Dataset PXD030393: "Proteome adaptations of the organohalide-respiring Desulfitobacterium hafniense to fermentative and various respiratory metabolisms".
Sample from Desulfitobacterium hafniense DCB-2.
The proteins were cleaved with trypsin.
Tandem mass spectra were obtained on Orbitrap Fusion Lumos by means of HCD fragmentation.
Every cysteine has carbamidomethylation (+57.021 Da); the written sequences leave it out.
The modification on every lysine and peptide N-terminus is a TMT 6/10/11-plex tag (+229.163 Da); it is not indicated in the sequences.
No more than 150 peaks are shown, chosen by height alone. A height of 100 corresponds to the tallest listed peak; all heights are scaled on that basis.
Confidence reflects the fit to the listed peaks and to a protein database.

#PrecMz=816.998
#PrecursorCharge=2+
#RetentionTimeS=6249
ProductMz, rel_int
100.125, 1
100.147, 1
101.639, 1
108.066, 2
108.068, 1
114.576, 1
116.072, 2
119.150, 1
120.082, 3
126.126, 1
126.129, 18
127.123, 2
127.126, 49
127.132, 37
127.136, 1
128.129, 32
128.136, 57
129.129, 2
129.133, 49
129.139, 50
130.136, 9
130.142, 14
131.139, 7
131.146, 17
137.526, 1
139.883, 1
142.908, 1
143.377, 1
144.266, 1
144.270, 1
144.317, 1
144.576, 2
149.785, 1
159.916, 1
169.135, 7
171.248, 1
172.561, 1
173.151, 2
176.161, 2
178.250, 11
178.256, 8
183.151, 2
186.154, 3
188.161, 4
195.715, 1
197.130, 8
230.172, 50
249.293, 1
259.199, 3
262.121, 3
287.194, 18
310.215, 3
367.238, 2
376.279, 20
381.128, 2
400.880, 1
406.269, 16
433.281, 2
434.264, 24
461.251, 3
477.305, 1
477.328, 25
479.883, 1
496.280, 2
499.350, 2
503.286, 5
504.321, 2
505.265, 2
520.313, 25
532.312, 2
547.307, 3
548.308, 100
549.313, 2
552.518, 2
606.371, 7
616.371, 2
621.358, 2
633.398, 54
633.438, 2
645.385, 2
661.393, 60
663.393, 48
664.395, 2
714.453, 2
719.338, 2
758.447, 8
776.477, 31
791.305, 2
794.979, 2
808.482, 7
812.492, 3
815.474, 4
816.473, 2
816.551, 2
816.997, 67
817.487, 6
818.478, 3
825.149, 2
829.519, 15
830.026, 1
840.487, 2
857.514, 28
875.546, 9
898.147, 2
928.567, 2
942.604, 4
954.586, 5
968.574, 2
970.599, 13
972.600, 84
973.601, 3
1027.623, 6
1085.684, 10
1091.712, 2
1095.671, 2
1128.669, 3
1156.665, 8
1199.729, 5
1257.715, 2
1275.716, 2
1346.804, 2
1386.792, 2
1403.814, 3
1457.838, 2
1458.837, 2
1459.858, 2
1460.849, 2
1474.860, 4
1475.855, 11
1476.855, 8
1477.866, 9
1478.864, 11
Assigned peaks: 376.279 y1; 477.328 y2; 606.371 y3; 663.393 y4; 776.477 y5; 875.546 y6; 972.600 y7; 1085.684 y8; 1199.729 y9; 1346.804 y10; 287.194 b1; 434.264 b2; 548.308 b3; 661.393 b4; 758.447 b5; 857.514 b6; 970.599 b7; 1027.623 b8; 1156.665 b9; 1257.715 b10; 645.385 y4-H2O; 954.586 y7-H2O; 840.487 b6-NH3; 259.199 a1; 406.269 a2; 520.313 a3; 633.398 a4; 829.519 a6; 942.604 a7; 1128.669 a9; 808.482 parent-NH3 2+; 816.997 parent 2+; 169.135 int(PV-CO); 197.130 int(PV); 262.121 int(FN); 310.215 int(LPV); 367.238 int(PVIG); 496.280 int(PVIGE); 120.082 imm F; 230.172 tag ion; 126.126 reporter; 126.129 reporter; 127.123 reporter; 127.126 reporter; 127.132 reporter; 127.136 reporter; 128.129 reporter; 128.136 reporter; 129.129 reporter; 129.133 reporter; 129.139 reporter; 130.136 reporter; 130.142 reporter; 131.139 reporter; 131.146 reporter; 549.313 b3 isotope; 664.395 y4 isotope; 973.601 y7 isotope
First choice: GFNLPVIGETK, 0.99
Theoretical neutral mass: 1631.9652 Da | Observed mass: 1631.981 Da | Order taken from the database: none